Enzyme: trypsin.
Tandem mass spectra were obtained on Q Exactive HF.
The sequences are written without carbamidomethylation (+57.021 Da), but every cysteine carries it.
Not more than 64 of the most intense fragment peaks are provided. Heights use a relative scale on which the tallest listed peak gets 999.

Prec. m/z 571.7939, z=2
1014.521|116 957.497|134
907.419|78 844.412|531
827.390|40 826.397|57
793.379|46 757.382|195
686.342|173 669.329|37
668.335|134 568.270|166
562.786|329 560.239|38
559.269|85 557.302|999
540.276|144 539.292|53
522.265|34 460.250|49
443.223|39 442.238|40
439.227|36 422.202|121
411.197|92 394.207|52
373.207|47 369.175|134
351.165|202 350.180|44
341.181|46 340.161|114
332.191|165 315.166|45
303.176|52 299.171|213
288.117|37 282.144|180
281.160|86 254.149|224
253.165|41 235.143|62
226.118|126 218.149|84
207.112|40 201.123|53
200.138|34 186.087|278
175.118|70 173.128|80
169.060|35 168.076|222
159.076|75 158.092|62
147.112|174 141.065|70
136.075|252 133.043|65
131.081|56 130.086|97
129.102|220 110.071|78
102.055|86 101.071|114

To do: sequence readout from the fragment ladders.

Precursor record: m/z 571.7939 | charge 2+ | neutral mass 1141.573 Da.

We read the y series from the C-terminus, starting from water plus a proton (19.018):
y1 147.112: +128.094 = K
y2 218.149: +71.037 = A
y3 332.191: +114.042 = N
y4 460.250: +128.059 = Q
y5 557.302: +97.052 = P
y6 686.342: +129.040 = E
y7 757.382: +71.040 = A
y8 844.412: +87.030 = S
y9 957.497: +113.085 = L/I
y10 1014.521: +57.024 = G
Gap between the last y ion and the whole peptide (MH+): 128.06 = Q

b ladder from the N-terminus, baseline proton = 1.007:
b2 186.087: +185.080 = a gap (could be A + N, or G + Q, in either order)
b3 299.171: +113.084 = L/I

With a calculated mass of 1141.573 Da, QGISAEPQNAK is the matched peptide. The masses do not tell L from I, so that choice is not read from the ladders.

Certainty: 99%
Interpreted peaks: y5+ = 557.30, y8+ = 844.41, precursor-H2O++ = 562.79, b2+ = 186.09, b2-H2O+ = 168.08, y1-H2O+ = 129.10, b3+ = 299.17, y7+ = 757.38, b3-NH3+ = 282.14, y1+ = 147.11, y6+ = 686.34, b6-H2O+ = 568.27, y3+ = 332.19, y5-NH3+ = 540.28, y6-H2O+ = 668.34, b4-NH3+ = 369.18, y9+ = 957.50, int PQ = 226.12, y10+ = 1014.52, int PQN = 340.16, a1+ = 101.07, y1-NH3+ = 130.09, int PQNA = 411.20, imm E = 102.06, b3-H2O+ = 281.16, y2+ = 218.15, b9-H2O+ = 907.42, int SA = 159.08, int SA-H2O = 141.07, a2+ = 158.09, y8-H2O+ = 826.40, int SA-CO = 131.08, y2-NH3+ = 201.12, y4+ = 460.25, b8-H2O+ = 793.38, y3-NH3+ = 315.17, y8-NH3+ = 827.39, y4-H2O+ = 442.24, y4-NH3+ = 443.22, int SAE = 288.12, b5-H2O+ = 439.23, b2-NH3+ = 169.06, y2-H2O+ = 200.14